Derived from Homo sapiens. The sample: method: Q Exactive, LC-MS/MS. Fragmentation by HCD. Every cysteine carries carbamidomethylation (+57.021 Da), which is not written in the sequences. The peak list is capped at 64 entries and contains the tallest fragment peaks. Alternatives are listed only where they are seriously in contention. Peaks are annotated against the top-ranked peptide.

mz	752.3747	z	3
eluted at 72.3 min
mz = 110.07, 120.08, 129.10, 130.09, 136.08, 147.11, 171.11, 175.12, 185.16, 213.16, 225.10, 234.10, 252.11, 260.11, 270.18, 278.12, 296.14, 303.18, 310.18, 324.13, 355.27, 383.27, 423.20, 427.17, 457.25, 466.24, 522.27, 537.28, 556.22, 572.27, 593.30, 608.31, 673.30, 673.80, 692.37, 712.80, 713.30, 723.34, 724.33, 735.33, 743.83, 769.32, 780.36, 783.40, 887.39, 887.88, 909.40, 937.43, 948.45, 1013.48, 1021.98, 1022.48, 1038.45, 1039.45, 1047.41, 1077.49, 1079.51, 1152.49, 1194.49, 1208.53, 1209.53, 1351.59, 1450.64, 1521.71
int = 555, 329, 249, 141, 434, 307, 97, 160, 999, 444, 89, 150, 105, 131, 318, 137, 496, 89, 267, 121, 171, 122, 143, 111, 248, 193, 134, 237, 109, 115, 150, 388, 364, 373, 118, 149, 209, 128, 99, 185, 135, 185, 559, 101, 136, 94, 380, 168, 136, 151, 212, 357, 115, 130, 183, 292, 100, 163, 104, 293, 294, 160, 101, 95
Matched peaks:
m/z 175.12: y1 +R
m/z 303.18: y2 +Q
m/z 466.24: y3 +Y
m/z 537.28: y4 +A
m/z 608.31: y5 +A
m/z 723.34: y6 +D
m/z 780.36: y7 +G
m/z 909.40: y8 +E
m/z 1038.45: y9 +E
m/z 1152.49: y10 +N
m/z 1351.59: y12 +AQ
m/z 887.39: y16++
m/z 1021.98: y19++ +GLV
m/z 213.16: b2 +VL
m/z 270.18: b3 +G
m/z 383.27: b4 +L
m/z 185.16: a2
m/z 355.27: a4
m/z 171.11: internal LG
m/z 324.13: internal N[+0.9840]HA
m/z 423.20: internal VN[+0.9840]HA
m/z 110.07: immonium H
m/z 136.08: immonium Y
m/z 1022.48: y19++ M+1
m/z 1039.45: y9 M+1
Best hit: VLGLVN[+0.9840]HAVAQNEEGDAAYQR
Assignment confidence: confident
PTMs: deamidation on N6
Chemical formula: C96H151N29O34
Calculated mass: 2254.0978 Da
Taxon: Homo sapiens
Neutral mass: 2254.102 Da
Apparently also in the isolation window: GTHMENVYDFYK (2+, m/z 752.33): y1 147.11, b3 296.14, y2 310.18, b4 427.17, y3 457.25, b5 556.22, y4 572.27, y5 735.33, b7 769.32, y7 948.45, y8 1077.49, b10 1194.49, y9 1208.53